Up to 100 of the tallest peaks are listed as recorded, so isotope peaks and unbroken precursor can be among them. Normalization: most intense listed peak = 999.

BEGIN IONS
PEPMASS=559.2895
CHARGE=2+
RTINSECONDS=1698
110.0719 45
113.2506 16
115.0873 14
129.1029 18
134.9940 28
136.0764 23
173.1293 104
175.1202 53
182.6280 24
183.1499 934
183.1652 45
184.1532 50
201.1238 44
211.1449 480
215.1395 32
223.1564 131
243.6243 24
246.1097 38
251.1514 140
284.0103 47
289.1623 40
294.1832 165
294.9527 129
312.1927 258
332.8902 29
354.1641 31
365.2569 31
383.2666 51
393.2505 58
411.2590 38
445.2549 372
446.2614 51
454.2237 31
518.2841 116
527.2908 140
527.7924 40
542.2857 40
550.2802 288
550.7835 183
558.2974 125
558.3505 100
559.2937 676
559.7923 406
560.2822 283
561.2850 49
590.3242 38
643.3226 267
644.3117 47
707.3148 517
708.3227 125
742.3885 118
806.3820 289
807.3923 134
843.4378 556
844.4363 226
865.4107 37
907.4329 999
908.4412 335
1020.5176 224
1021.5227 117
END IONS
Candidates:
1. PLTVM[+15.9949]DGVNR (0.99)
Chemical formula: C46H80N14O16S
Monoisotopic mass: 1116.5597 Da
Matched intensity: 73%
Bonds covered: 7 of 9
Order not shown by the fragments: M5-D6, G7-V8
Fragment matches:
907.4329,y8
183.1499,a2
843.4378,y8-CH4SO
707.3148,y6
211.1449,b2
445.2549,y4
908.4412,y8 M+1
806.3820,y7
550.2802,p-H2O 2+
643.3226,y6-CH4SO
312.1927,b3
844.4363,y8-CH4SO M+1
1020.5176,y9
550.7835,p-H2O 2+ M+1
294.1832,b3-H2O
527.2908,p-CH4SO 2+
807.3923,y7 M+1
708.3227,y6 M+1
742.3885,y7-CH4SO
1021.5227,y9 M+1
173.1293,int TV-CO
393.2505,b4-H2O
175.1202,y1
446.2614,y4 M+1
383.2666,a4
184.1532,a2 M+1
201.1238,int TV
289.1623,y2
527.7924,p-CH4SO 2+ M+1
411.2590,b4
215.1395,int LT
454.2237,y8 2+
354.1641,y6 2+

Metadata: Species of origin: Homo sapiens. MS/MS fragmentation: HCD.